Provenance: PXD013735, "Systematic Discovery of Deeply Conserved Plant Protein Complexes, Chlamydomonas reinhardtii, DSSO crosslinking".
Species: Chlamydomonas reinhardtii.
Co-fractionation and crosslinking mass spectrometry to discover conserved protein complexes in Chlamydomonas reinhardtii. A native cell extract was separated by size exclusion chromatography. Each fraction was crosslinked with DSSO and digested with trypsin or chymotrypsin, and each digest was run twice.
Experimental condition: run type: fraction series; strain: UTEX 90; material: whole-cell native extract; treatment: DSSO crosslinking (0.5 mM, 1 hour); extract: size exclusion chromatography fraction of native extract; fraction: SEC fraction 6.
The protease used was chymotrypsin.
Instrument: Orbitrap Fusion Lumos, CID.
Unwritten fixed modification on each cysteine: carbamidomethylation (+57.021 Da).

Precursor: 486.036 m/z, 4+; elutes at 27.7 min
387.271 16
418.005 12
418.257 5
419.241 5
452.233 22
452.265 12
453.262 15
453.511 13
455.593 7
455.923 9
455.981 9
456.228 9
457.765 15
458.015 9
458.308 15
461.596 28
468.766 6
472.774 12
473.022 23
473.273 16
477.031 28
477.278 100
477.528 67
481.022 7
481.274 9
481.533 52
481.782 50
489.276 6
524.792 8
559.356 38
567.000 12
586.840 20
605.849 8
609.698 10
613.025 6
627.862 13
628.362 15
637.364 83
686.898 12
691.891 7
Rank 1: NKKPTVTSREIQTAVRL
P(correct): 0.99
Alternatives: none
Chemical formula: C83H149N27O26
Calculated mass: 1940.1167 Da
Explained intensity: 46%
Bonds covered: 9 of 16
Measured neutral mass: 1940.115 Da
Stretches of unproven order: K3-T5, S8-I11, V15-L17
Peak assignments:
- y3, 387.271
- y4, 458.308
- b12(3+), 461.596
- precursor-18(4+), 481.533
- precursor-17(4+), 481.782
- y5, 559.356
- y15(3+), 567.000
- y10(2+), 586.840
- y16(3+), 609.698
- b11(2+), 627.862
- y11-18(2+), 628.362
- y11(2+), 637.364
- y12(2+), 686.898
- b12(2+), 691.891